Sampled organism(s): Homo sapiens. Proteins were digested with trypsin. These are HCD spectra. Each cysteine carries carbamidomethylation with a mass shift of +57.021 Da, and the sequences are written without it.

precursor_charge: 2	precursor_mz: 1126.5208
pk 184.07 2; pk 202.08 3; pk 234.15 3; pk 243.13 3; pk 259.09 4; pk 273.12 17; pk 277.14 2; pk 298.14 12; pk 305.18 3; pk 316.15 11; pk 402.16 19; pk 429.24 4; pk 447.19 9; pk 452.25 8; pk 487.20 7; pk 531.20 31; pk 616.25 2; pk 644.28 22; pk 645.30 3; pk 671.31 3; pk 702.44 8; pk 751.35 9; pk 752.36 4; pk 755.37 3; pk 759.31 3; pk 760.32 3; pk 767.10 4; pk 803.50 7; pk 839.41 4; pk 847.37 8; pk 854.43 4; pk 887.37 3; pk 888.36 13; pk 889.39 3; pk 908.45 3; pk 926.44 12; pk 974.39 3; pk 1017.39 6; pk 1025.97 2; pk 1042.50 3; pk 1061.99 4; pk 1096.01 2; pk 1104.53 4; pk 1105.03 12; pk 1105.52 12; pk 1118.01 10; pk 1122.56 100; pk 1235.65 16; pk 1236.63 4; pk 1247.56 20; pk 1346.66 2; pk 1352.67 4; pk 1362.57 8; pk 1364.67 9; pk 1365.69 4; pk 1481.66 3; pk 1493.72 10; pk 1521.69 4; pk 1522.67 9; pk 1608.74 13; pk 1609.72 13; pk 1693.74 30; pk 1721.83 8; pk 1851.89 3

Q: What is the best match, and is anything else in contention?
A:
1) (carb)-SAAEELDEEIPVSSHYFASK	0.99

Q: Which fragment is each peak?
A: 1122.56 -> y10 | 531.20 -> b5 | 644.28 -> b6 | 402.16 -> b4 | 273.12 -> b3 | 1235.65 -> y11 | 888.36 -> b8 | 1608.74 -> y14 | 1105.52 -> y10-NH3 | 926.44 -> y8 | 1493.72 -> y13 | 1118.01 -> p-NH3++ | 1364.67 -> y12 | 452.25 -> y4 | 1721.83 -> y15 | 487.20 -> int(EELD) | 1017.39 -> b9 | 259.09 -> int(EE) | 1104.53 -> y10-H2O | 752.36 -> y6 | 839.41 -> y7 | 202.08 -> b2 | 234.15 -> y2 | 759.31 -> b7 | 305.18 -> y3 | 243.13 -> int(EL) | 671.31 -> int(PVSSHY) | 184.07 -> b2-H2O | 1025.97 -> y18++ | 1346.66 -> y12-H2O

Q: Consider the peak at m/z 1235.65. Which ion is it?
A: At m/z 1235.65: y11, corresponding to the last 11 residues (IPVSSHYFASK), charge 1+.

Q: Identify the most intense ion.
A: The ion observed at m/z 1122.56 is y10. It represents the last 10 residues (PVSSHYFASK), charge 1+.

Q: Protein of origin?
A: RecQ-like DNA helicase BLM (BLM, P54132), residues 1310 to 1329.

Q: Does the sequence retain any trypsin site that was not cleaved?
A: Count: 0.